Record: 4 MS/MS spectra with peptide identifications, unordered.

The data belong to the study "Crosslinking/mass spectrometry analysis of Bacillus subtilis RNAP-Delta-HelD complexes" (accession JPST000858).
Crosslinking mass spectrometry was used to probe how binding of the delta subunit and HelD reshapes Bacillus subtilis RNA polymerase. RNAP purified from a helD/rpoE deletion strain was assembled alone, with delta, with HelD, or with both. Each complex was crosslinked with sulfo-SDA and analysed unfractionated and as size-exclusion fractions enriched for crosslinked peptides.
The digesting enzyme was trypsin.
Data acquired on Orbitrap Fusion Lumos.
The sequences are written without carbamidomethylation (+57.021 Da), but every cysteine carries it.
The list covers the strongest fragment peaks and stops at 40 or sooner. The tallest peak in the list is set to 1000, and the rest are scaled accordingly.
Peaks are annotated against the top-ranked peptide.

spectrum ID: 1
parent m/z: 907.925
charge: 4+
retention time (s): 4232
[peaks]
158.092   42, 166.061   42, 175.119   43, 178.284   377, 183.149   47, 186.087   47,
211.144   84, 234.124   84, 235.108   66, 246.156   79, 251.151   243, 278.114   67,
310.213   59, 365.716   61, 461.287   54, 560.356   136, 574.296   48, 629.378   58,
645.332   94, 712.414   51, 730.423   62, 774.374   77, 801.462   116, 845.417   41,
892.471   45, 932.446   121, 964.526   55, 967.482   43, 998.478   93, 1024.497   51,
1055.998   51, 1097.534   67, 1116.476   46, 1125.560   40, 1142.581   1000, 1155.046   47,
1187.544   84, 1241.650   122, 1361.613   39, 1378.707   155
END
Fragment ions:
175.12 y1 +R
246.16 y2 +A
574.30 y5 +QAE
645.33 y6 +A
774.37 y7 +E
251.15 b2 +LH
461.29 b4 +PL
560.36 b5 +V
892.47 b8 +CTA
158.09 y1-NH3
310.21 internal PLV
Peptide candidates:
* LHPLVCTAYNADFDGDQM[Oxidation]AVHVPLSSEAQAEAR - probable, 90%
Explained intensity: 22%

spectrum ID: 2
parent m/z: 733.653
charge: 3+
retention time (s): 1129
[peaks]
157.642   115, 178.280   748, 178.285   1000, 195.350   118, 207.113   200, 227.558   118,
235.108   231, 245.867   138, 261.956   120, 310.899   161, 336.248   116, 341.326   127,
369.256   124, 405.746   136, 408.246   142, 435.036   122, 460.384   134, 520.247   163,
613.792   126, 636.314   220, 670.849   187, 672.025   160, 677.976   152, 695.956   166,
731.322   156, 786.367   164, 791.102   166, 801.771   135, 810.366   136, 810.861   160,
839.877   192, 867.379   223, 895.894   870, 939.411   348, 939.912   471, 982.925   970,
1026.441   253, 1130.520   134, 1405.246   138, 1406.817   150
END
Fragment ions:
520.25 y6
810.37 y18++
867.38 y20++ +GG
895.89 y21++ +G
939.41 y22++ +S
982.93 y23++ +S
1026.44 y24++ +S
235.11 b2 +FS
207.11 a2
810.86 y18++ M+1
939.91 y22++ M+1
Peptide candidates:
* FSSSGGGGGGGRFSSSSGYGGGSSR - probable, 90%
Explained intensity: 42%

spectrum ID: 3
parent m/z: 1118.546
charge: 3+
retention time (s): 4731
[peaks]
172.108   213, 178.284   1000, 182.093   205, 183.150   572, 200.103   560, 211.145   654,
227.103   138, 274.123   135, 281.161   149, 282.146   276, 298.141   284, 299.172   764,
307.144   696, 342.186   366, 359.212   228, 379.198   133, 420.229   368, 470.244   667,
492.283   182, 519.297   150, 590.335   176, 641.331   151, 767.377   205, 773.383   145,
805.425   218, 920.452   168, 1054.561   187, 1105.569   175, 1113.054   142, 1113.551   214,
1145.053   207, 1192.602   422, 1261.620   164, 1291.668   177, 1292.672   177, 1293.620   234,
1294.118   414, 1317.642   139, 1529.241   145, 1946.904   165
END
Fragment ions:
307.14 y2 +CK
420.23 y3 +I
519.30 y4 +V
590.34 y5 +A
805.43 y8 +SGA
920.45 y9 +D
1105.57 y11 +GK
1192.60 y12 +S
1291.67 y13 +V
1145.05 y22++
1293.62 y25++ +PEA
200.10 b2 +QA
299.17 b3 +V
1113.05 y22-CH4SO++
1261.62 y25-CH4SO++
182.09 b2-H2O
281.16 b3-H2O
282.15 b3-NH3
379.20 b4-NH3
492.28 b5-NH3
172.11 a2
183.15 internal PL-CO
211.15 internal PL
227.10 internal PE
274.12 internal IC
298.14 internal PEA
342.19 internal PLM
470.24 internal PLMQ
641.33 internal PEAPFV
1113.55 y22-CH4SO++ M+1
1292.67 y13 M+1
1294.12 y25++ M+1
Peptide candidates:
* QAVPLMQPEAPFVGTGM[Oxidation]EYVSGKDSGAAVICK - probable, 85%
* something unlisted - outside chance, 15%
Explained intensity: 81%

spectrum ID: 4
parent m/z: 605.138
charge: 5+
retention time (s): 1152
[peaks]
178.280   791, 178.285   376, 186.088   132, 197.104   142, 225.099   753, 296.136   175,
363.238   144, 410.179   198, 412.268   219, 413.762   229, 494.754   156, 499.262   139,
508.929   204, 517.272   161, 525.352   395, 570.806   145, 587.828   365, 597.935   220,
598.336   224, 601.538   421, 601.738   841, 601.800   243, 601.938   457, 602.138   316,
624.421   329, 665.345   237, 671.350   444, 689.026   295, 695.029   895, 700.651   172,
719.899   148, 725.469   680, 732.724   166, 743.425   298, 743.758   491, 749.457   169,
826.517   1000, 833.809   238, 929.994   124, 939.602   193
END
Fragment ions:
412.27 y3 +HKK
525.35 y4 +L
624.42 y5 +V
725.47 y6 +T
363.24 y6++
826.52 y7 +T
413.76 y7++
939.60 y8 +I
749.46 y14++
743.43 y21+++
833.81 y24+++ +GTI
225.10 b2 +SH
296.14 b3 +A
410.18 b4 +N
494.75 b10++
601.80 b12++ +VD
508.93 b15+++ +HGK
671.35 b20+++
695.03 b21+++ +A
732.72 b22+++ +I
197.10 a2
601.54 precursor-H2O^5
601.74 precursor-NH3^5
186.09 internal AN
601.94 precursor-NH3^5 M+1
602.14 precursor-NH3^5 M+2
743.76 y21+++ M+1
Peptide candidates:
* SHANIGTIGHVDHGKTTLTAAITTVLHKK - secure, 99%
Explained intensity: 75%